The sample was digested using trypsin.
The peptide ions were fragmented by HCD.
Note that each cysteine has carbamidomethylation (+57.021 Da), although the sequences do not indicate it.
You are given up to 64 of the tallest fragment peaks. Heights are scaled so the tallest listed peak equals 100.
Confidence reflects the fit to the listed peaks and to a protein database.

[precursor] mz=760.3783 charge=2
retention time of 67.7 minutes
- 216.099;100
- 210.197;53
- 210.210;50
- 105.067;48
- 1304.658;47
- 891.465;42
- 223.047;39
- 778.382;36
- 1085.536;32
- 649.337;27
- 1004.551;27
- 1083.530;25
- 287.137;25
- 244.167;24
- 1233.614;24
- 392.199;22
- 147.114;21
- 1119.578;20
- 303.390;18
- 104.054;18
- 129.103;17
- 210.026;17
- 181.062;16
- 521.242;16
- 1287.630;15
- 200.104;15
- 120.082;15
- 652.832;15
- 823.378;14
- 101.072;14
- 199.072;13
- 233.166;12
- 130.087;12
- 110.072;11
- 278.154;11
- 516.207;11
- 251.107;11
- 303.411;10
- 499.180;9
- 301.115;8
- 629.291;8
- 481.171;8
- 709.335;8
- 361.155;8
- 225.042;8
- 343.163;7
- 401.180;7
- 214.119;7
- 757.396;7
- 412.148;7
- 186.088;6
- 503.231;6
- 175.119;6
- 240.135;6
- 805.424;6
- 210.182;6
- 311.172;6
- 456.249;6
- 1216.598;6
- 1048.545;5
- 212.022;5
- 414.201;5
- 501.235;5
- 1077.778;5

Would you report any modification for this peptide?
No, none.

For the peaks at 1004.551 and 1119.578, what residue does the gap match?
Measured gap 115.027 versus residue mass 115.027: a match to aspartate (D).

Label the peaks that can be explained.
mz,ion
147.11,y1
278.15,y2
392.20,y3
521.24,y4
649.34,y5
778.38,y6
891.47,y7
1004.55,y8
1119.58,y9
1233.61,y10
1304.66,y11
652.83,y11 2+
216.10,b2
287.14,b3
401.18,b4
516.21,b5
629.29,b6
129.10,y1-H2O
130.09,y1-NH3
503.23,y4-H2O
1216.60,y10-NH3
1287.63,y11-NH3
199.07,b2-NH3
499.18,b5-NH3
186.09,AN internal
200.10,QA internal
301.12,AND internal
343.16,NDL internal
414.20,ANDL internal
456.25,NDLI internal
501.24,EKEN internal
101.07,immonium Q
104.05,immonium M

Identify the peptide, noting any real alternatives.
SQANDLIEKENMK
Confidence: 99%

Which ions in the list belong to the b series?
b2, b3, b4, b5 and b6.

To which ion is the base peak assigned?
The signal at m/z 216.099 is annotated b2: the first 2 residues (SQ), charge 1+.

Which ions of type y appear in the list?
y1, y2, y3, y4, y5, y6, y7, y8, y9, y10 and y11.